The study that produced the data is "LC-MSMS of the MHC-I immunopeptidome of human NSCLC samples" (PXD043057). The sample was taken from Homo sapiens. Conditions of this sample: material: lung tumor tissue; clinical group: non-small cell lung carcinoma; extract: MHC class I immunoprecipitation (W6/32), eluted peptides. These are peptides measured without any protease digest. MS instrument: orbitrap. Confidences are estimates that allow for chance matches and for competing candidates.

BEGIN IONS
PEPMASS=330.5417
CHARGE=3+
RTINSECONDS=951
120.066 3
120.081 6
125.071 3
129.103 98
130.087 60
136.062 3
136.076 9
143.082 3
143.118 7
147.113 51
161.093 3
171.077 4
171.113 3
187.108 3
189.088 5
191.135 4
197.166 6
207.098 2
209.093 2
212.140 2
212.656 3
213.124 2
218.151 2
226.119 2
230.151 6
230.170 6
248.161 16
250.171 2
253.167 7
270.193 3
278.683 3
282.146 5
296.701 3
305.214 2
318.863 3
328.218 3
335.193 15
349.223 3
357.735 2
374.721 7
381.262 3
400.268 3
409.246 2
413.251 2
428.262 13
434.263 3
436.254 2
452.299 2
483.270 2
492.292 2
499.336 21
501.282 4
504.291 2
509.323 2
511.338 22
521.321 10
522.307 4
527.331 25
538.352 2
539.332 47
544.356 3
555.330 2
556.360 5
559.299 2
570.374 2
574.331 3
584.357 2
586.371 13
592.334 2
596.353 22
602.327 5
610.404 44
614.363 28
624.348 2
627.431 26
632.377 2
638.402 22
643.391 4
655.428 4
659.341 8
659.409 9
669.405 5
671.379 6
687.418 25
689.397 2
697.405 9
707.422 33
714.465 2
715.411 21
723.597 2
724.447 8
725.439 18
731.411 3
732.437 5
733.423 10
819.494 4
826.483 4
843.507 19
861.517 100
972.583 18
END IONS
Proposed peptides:
1) KLRASVSTK: 99%
Modifications: none | Precursor error: +0.3 ppm | From protein: Transport and Golgi organization protein 1 homolog (MIA3, Q5JRA6) | Taxon: Homo sapiens | Measured neutral mass: 988.603 Da
Peaks accounted for:
mz,ion
861.517,y8
129.103,y1-H2O
130.087,y1-NH3
147.113,y1
539.332,b5-NH3
627.431,a6
638.402,b6-NH3
843.507,b8
725.439,b7-NH3
248.161,y2
335.193,y3
428.262,int. LRAS
724.447,b7-H2O
374.721,y7^2
230.151,y2-H2O
556.360,b5
655.428,b6
826.483,b8-NH3
191.135,b3-NH3^2
328.218,b6^2
434.263,y4
278.683,b5^2
731.411,y7-NH3
381.262,b3-NH3
413.251,b8-H2O^2
538.352,b5-H2O
592.334,y6
452.299,b4-NH3